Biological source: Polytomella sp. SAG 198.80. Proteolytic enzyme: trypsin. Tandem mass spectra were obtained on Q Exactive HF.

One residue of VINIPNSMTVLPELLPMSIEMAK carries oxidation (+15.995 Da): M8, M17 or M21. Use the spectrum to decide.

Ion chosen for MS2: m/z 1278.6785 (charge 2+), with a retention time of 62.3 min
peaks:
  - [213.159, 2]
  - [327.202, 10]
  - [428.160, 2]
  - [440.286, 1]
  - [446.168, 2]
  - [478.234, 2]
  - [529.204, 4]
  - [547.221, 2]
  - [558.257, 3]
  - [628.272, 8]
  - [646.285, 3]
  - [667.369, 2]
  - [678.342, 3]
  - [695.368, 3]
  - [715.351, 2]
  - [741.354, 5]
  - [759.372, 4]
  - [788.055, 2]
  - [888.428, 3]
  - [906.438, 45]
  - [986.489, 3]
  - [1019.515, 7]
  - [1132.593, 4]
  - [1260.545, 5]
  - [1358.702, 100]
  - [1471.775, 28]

The peptide is VINIPNSM(ox)TVLPELLPMSIEMAK, with the modification on M8. When tested against y8 at 906.438, y12 at 1358.702 and y13 at 1471.775, the placement at M8 holds and the placement at M17 does not. Evidence: y8 at 906.438, y12 at 1358.702 and y13 at 1471.775. Fits M8. Does not fit M21.

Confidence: 99%
Identified fragments:
- b2, 213.159
- b3, 327.202
- b4, 440.286
- int. PNSM(ox), 446.168
- y4, 478.234
- int. PMSIE, 558.257
- int. PNSM(ox)TV, 646.285
- y6, 678.342
- y8-H2O, 888.428
- y8, 906.438
- b9, 986.489
- y9, 1019.515
- y10, 1132.593
- y12, 1358.702
- y13, 1471.775